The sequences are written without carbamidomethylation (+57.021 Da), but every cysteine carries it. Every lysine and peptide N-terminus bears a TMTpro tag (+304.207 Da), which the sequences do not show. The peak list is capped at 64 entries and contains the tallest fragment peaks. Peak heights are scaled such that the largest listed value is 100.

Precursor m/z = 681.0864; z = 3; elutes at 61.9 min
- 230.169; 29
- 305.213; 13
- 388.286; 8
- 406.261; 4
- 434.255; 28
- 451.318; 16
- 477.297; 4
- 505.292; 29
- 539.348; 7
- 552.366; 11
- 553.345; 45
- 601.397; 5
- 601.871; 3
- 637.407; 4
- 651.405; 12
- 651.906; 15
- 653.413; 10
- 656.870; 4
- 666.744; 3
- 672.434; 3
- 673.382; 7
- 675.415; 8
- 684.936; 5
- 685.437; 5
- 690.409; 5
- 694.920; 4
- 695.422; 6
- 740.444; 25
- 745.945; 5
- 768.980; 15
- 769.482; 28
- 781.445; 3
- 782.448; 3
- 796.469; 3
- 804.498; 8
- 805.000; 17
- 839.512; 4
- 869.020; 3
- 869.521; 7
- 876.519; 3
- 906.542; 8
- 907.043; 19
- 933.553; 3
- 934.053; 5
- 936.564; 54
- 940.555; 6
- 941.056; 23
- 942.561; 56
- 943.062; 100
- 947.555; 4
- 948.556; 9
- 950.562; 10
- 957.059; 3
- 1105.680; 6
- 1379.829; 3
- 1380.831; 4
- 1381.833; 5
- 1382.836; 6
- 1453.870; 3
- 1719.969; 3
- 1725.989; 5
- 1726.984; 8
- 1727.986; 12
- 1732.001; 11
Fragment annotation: {"451.32": "y1 +K", "552.37": "y2 +T", "653.41": "y3 +T", "740.44": "y4 +S", "839.51": "y5 +V", "936.56": "y6 +P", "684.94": "y7++ +K", "768.98": "y9++ +PA", "804.50": "y10++ +A", "434.26": "b1 +E", "505.29": "b2 +A", "673.38": "b4 +PA", "1105.68": "b5 +K", "553.35": "b5++", "601.87": "b6++ +P", "651.41": "b7++ +V", "694.92": "b8++ +S", "406.26": "a1", "477.30": "a2", "675.42": "precursor-NH3+++", "601.40": "internal-PAK", "672.43": "internal-APAK", "305.21": "intact tag", "651.91": "b7++ 13C", "685.44": "y7++ 13C", "695.42": "b8++ 13C", "769.48": "y9++ 13C"}
Possible sequences:
1) EAPAKPVSTTK (prob. 0.99)
Modified residues: only the fixed ones
Elemental formula: C73[13C]21H160N16[15N]6O26
Precursor error: -1.3 ppm
Cleavages seen: 9 of 10
Neutral mass: 2040.237 Da
Cleavage: one end was not made by the enzyme

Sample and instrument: Recorded for this sample: fraction: 1. Cleaved with trypsin. Tandem mass spectra were obtained by HCD.